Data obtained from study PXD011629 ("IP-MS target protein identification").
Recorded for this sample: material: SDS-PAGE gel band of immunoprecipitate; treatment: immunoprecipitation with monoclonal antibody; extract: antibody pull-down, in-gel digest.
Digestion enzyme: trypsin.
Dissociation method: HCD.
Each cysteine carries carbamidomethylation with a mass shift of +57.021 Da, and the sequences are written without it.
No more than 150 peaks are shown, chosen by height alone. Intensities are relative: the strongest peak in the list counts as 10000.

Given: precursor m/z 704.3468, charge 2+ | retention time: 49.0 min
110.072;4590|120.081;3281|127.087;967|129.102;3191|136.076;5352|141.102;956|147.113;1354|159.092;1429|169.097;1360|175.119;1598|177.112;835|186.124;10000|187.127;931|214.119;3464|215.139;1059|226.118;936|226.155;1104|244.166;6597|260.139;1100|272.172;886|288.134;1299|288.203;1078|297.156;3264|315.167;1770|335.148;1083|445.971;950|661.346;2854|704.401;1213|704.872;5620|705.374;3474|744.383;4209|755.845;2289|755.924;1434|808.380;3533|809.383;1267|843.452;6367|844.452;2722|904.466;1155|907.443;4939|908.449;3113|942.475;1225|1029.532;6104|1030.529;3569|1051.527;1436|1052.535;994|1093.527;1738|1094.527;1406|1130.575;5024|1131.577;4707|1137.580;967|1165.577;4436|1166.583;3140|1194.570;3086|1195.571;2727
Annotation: 159.09: W immonium; 175.12: y1; 186.12: a2; 187.13: a2 13C; 214.12: b2; 297.16: b3-H2O; 315.17: b3; 335.15: y2; 661.35: y5; 744.38: y6-CH4SO; 808.38: y6; 809.38: y6 13C; 843.45: y7-CH4SO; 844.45: y7-CH4SO 13C; 907.44: y7; 908.45: y7 13C; 1029.53: y8-CH4SO; 1030.53: y8-CH4SO 13C; 1093.53: y8; 1094.53: y8 13C; 1130.58: y9-CH4SO; 1131.58: y9-CH4SO 13C; 1194.57: y9; 1195.57: y9 13C
Candidates, best first:
- NVTWVM(ox)VNLCR | 99%
Molecular formula: C60H98N18O17S2
Calculated monoisotopic mass: 1406.6799 Da
Intensity explained: 56%
Backbone bonds with an ion: 7 of 10
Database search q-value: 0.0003
Neutral mass: 1406.679 Da